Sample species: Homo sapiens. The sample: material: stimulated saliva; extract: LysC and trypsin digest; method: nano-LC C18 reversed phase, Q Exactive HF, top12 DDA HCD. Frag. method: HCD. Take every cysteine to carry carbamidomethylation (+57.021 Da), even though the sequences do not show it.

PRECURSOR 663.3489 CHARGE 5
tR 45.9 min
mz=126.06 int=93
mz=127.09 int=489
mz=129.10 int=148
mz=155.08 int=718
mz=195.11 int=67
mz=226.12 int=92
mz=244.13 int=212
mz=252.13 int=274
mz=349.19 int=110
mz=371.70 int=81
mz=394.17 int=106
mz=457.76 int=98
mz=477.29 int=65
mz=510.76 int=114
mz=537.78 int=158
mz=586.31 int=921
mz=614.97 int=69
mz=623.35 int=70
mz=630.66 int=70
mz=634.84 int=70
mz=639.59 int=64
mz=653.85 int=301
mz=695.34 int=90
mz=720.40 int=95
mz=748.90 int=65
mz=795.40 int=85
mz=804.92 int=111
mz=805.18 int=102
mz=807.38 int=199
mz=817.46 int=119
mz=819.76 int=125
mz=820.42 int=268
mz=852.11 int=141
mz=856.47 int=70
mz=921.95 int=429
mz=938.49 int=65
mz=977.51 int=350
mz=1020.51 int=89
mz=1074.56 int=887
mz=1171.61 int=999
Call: PPGKPQGPPPQGGNKPQGPPPPGKPQGPPPQGDK [0.90]
PTMs: none
Theoretical neutral mass: 3311.7163 Da
Explained intensity: 41%
Bond coverage: 9 of 33
Neutral mass: 3311.708 Da
Peak assignments: y1-18 129.10, b2 195.11, y2-18 244.13, b3 252.13, int(GPPP) 349.19, b8-17^2 371.70, b5 477.29, y10^2 510.76, y15^2 748.90, y8 795.40, y25^3 819.76, y26^3 852.11, b9 856.47, y19^2 938.49, y10 1020.51, b23-17^2 1074.56, y24-18^2 1171.61